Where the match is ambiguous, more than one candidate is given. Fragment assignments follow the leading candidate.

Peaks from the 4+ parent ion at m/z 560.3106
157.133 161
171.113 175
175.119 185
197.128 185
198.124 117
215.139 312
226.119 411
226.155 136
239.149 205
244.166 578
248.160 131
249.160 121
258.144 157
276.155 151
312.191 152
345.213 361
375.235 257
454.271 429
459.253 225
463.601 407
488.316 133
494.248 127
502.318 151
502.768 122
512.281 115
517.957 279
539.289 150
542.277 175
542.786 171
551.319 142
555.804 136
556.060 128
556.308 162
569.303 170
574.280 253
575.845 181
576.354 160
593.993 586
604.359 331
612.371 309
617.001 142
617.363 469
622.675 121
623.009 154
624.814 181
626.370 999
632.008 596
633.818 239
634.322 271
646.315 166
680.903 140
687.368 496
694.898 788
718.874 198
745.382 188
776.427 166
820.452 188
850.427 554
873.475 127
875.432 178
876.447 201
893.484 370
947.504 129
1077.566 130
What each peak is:
626.370 → b(11)++
694.898 → b(12)++
632.008 → b(16)+++
593.993 → b(15)+++
850.427 → y(7)
687.368 → y(6)
617.363 → b(11)-H2O++
463.601 → b(12)+++
345.213 → y(3)
517.957 → b(13)+++
574.280 → y(5)
459.253 → y(4)
239.149 → b(2)-NH3
575.845 → b(10)++
171.113 → internal LG
776.427 → b(13)++
312.191 → b(5)++
539.289 → y(14)+++
555.804 → parent-H2O++++
248.160 → y(2)
947.504 → b(16)++
494.248 → y(8)++
Top candidate: VRPNRPLGLFTHYIDNPTK
Estimated probability: 99%
Lower-ranked matches: none
PTMs: none; Explained intensity: 47%; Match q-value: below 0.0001; Protein match: medium-chain acyl-CoA ligase (ACSM3, F1MES1); Observed mass: 2237.213 Da

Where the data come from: organism=Bos taurus. Sample conditions: strain: German Holstein; material: kidney cortex and medulla; medium: total mixed ration, 15% crude protein. The digest was prepared with trypsin. The mass spectrometer used for acquisition was Q Exactive HF.